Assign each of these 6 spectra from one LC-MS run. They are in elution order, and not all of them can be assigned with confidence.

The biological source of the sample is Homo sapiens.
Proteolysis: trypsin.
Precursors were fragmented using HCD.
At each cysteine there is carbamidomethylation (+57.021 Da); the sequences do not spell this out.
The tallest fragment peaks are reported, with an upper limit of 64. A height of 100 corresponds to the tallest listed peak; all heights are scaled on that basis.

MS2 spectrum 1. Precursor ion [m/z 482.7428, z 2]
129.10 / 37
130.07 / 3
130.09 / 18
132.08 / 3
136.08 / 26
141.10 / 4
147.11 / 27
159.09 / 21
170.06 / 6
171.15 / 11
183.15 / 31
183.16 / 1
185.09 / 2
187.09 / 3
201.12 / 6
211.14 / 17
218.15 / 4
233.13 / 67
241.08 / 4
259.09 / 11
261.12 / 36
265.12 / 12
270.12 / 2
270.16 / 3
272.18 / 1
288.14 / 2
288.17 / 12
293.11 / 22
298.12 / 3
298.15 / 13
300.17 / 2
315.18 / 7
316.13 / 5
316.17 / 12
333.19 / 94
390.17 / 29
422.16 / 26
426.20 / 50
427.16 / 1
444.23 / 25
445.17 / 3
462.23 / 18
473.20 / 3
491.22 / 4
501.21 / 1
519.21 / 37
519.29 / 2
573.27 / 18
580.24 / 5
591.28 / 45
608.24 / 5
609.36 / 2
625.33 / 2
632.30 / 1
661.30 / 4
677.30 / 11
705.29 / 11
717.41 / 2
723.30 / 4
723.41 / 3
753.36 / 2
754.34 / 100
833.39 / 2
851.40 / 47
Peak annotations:
m/z 129.10: y1-H2O
m/z 130.09: y1-NH3
m/z 136.08: Y immonium
m/z 147.11: y1
m/z 159.09: W immonium
m/z 183.15: a2
m/z 211.14: b2
m/z 233.13: internal PY-CO
m/z 241.08: internal EQ[+0.9840]-H2O
m/z 259.09: internal EQ[+0.9840]
m/z 261.12: internal PY
m/z 265.12: internal YE-CO
m/z 293.11: internal YE
m/z 315.18: y2-H2O
m/z 316.13: internal Q[+0.9840]W
m/z 316.17: y2-NH3
m/z 333.19: y2
m/z 390.17: internal PYE
m/z 422.16: internal YEQ[+0.9840]
m/z 426.20: y6(2+)
m/z 444.23: y3-H2O
m/z 445.17: internal EQ[+0.9840]W
m/z 462.23: y3
m/z 519.21: internal PYEQ[+0.9840]
m/z 573.27: y4-H2O
m/z 591.28: y4
m/z 608.24: internal YEQ[+0.9840]W
m/z 632.30: b5
m/z 705.29: internal PYEQ[+0.9840]W
m/z 754.34: y5
m/z 833.39: y6-H2O
m/z 851.40: y6
Peptide call: LPYEQ[+0.9840]WK
Certainty: 0.99
Runners-up: none in contention
Modifications: deamidation on Q5
Theoretical neutral mass: 963.4702 Da
Backbone bonds with an ion: 6 of 6

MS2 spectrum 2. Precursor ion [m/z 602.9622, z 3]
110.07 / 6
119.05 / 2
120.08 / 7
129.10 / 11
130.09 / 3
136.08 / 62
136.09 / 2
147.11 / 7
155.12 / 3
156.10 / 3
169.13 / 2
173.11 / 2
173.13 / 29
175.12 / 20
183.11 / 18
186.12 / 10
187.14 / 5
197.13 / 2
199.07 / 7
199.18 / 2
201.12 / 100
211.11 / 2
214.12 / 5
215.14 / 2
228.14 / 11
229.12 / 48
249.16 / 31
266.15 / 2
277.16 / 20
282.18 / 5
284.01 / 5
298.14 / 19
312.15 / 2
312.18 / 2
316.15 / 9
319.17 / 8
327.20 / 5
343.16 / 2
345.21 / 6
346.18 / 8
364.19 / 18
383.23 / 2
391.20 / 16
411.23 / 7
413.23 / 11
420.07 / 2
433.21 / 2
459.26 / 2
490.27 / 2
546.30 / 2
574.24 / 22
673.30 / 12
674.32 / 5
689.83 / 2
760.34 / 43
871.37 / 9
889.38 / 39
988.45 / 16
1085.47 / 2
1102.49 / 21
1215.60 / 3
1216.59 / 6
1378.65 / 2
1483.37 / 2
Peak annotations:
m/z 110.07: H immonium
m/z 136.08: Y immonium
m/z 186.12: internal NV-CO
m/z 201.12: a2
m/z 211.11: b2-H2O
m/z 214.12: internal NV
m/z 228.14: internal LN
m/z 229.12: b2
m/z 249.16: internal IY-CO
m/z 277.16: internal IY
m/z 298.14: b3-H2O
m/z 316.15: b3
m/z 327.20: internal LNV
m/z 343.16: internal NVE
m/z 346.18: internal SIY-H2O
m/z 364.19: internal SIY
m/z 391.20: internal YLN
m/z 411.23: b4-H2O
m/z 490.27: internal YLNV
m/z 574.24: y4
m/z 673.30: y5
m/z 689.83: y11(2+)
m/z 760.34: y6
m/z 871.37: y7-H2O
m/z 889.38: y7
m/z 988.45: y8
m/z 1085.47: y9-NH3
m/z 1102.49: y9
m/z 1378.65: y11
Peptide call: VESIYLNVESVCTHR[+0.9840]
Certainty: 0.90
Runners-up: VESIYLN[+0.9840]VESVCTHR (0.10)
Modifications: citrullination on R15
Theoretical neutral mass: 1805.8618 Da
Backbone bonds with an ion: 9 of 14

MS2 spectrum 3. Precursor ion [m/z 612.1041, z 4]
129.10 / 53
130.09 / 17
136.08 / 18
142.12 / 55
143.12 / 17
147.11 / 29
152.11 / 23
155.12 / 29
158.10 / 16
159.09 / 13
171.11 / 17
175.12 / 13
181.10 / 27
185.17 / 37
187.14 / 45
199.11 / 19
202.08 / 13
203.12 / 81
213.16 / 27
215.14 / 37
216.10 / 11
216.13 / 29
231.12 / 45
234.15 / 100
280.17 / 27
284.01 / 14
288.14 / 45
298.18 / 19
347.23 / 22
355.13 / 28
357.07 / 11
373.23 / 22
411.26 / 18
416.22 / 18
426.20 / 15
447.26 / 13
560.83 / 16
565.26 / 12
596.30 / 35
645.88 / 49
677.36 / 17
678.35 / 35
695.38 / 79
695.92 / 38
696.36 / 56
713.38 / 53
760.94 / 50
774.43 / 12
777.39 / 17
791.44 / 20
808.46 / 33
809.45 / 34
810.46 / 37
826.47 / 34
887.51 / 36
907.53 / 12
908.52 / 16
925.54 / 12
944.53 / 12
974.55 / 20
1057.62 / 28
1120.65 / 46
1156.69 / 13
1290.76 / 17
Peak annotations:
m/z 129.10: y1-H2O
m/z 130.09: y1-NH3
m/z 136.08: Y immonium
m/z 143.12: internal GL-CO
m/z 147.11: y1
m/z 171.11: internal GL
m/z 181.10: internal PT-H2O
m/z 185.17: internal VI-CO
m/z 187.14: a2
m/z 199.11: internal PT
m/z 202.08: internal NS
m/z 203.12: internal VM-CO
m/z 213.16: internal VI
m/z 215.14: b2
m/z 216.10: internal TN
m/z 216.13: y2-H2O
m/z 231.12: internal VM
m/z 234.15: y2
m/z 280.17: internal PTV-H2O
m/z 288.14: internal MVG
m/z 298.18: internal PTV
m/z 347.23: y3
m/z 411.26: internal PTVI
m/z 416.22: b4
m/z 560.83: y10(2+)
m/z 596.30: b6-H2O
m/z 645.88: y12(2+)
m/z 695.38: b7-H2O
m/z 696.36: b7-NH3
m/z 713.38: b7
m/z 760.94: y14(2+)
m/z 808.46: b8-H2O
m/z 809.45: b8-NH3
m/z 826.47: b8
m/z 907.53: b9-H2O
m/z 908.52: b9-NH3
m/z 925.54: b9
m/z 1120.65: y10
m/z 1290.76: y12
Peptide call: LTNSPTVIVMVGLPARGKTYISK
Certainty: 0.90
Runners-up: none in contention
Modifications: none
Theoretical neutral mass: 2444.3825 Da
Backbone bonds with an ion: 10 of 22

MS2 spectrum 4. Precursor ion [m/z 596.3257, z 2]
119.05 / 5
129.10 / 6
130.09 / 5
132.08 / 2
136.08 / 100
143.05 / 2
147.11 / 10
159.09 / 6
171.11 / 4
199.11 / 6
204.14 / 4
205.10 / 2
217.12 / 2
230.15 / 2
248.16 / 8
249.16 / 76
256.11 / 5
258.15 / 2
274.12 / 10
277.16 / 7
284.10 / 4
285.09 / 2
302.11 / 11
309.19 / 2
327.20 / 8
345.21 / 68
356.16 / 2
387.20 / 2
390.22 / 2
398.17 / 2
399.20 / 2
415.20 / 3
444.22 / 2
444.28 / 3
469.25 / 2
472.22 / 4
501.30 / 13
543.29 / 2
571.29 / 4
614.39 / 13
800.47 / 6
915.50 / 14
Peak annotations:
m/z 129.10: y1-H2O
m/z 130.09: y1-NH3
m/z 136.08: Y immonium
m/z 147.11: y1
m/z 159.09: W immonium
m/z 171.11: internal IG
m/z 199.11: internal PT
m/z 230.15: y2-H2O
m/z 248.16: y2
m/z 249.16: a2
m/z 274.12: internal N[+0.9840]W-CO
m/z 277.16: b2
m/z 302.11: internal N[+0.9840]W
m/z 327.20: y3-H2O
m/z 345.21: y3
m/z 415.20: internal LN[+0.9840]W
m/z 444.28: y4
m/z 472.22: internal N[+0.9840]WIG
m/z 501.30: y5
m/z 614.39: y6
m/z 800.47: y7
m/z 915.50: y8
Peptide call: YLN[+0.9840]WIGVPTK
Certainty: 0.99
Runners-up: none in contention
Modifications: deamidation on N3
Theoretical neutral mass: 1190.6336 Da
Backbone bonds with an ion: 8 of 9

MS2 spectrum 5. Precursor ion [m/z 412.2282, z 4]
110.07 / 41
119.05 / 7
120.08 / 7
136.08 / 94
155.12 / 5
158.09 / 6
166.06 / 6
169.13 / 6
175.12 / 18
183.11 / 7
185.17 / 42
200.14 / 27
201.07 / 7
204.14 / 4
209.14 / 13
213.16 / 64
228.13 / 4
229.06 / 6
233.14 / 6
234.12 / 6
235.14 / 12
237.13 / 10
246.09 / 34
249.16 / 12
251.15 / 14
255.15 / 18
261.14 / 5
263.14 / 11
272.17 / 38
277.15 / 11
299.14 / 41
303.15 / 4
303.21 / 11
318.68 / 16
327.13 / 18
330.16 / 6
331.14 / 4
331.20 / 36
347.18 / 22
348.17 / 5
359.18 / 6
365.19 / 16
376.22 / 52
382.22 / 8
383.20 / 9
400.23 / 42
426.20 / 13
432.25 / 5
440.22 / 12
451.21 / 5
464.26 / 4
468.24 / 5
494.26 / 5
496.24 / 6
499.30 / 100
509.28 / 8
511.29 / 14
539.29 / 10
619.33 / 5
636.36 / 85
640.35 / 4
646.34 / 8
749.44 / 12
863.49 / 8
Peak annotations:
m/z 110.07: H immonium
m/z 136.08: Y immonium
m/z 158.09: y1-NH3
m/z 175.12: y1
m/z 185.17: a2
m/z 200.14: internal NI-CO
m/z 209.14: internal HV-CO
m/z 213.16: b2
m/z 228.13: internal NI
m/z 235.14: internal VY-CO
m/z 237.13: internal HV
m/z 246.09: internal MN
m/z 249.16: internal YL-CO
m/z 251.15: internal IH
m/z 255.15: y2-NH3
m/z 263.14: internal VY
m/z 272.17: y2
m/z 277.15: internal YL
m/z 299.14: internal YY-CO
m/z 318.68: y5(2+)
m/z 327.13: internal YY
m/z 359.18: internal LMN
m/z 365.19: internal NIH
m/z 376.22: b3
m/z 382.22: y3-H2O
m/z 383.20: y3-NH3
m/z 400.23: y3
m/z 426.20: internal VYY
m/z 432.25: y7(2+)
m/z 440.22: internal YYL
m/z 464.26: internal NIHV
m/z 496.24: internal MNIH
m/z 499.30: y4
m/z 511.29: a4
m/z 539.29: b4
m/z 619.33: y5-NH3
m/z 636.36: y5
m/z 749.44: y6
m/z 863.49: y7
Peptide call: IVYYLMNIHVQPR
Certainty: 0.99
Runners-up: none in contention
Modifications: none
Theoretical neutral mass: 1644.8810 Da
Backbone bonds with an ion: 10 of 12

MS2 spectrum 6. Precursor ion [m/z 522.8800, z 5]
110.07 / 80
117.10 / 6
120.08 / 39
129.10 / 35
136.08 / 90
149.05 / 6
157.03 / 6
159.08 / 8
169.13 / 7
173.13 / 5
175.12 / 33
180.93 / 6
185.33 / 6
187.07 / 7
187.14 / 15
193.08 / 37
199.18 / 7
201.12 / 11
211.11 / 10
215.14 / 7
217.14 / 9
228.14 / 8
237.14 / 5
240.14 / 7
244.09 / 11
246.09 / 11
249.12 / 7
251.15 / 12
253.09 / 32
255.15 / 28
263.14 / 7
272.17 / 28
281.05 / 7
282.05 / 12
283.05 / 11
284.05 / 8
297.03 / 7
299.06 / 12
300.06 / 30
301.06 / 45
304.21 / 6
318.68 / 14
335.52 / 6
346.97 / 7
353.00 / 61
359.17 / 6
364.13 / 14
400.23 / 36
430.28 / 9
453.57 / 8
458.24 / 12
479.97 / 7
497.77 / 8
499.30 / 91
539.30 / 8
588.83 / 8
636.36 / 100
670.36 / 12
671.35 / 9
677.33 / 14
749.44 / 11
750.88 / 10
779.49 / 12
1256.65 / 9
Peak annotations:
m/z 110.07: H immonium
m/z 136.08: Y immonium
m/z 175.12: y1
m/z 211.11: b2-NH3
m/z 228.14: b2
m/z 237.14: internal HV
m/z 244.09: internal QD
m/z 251.15: internal HI
m/z 253.09: internal DH
m/z 255.15: y2-NH3
m/z 263.14: internal VY
m/z 272.17: y2
m/z 318.68: y5(2+)
m/z 400.23: y3
m/z 499.30: y4
m/z 588.83: b10(2+)
m/z 636.36: y5
m/z 670.36: b11(2+)
m/z 749.44: y6
Peptide call: VQDHIQSRIVYYLMN[+0.9840]IHVQPR
Certainty: 0.60
Runners-up: VQDHIQSRIVYYLMNIHVQPR via the M+1 peak (0.35)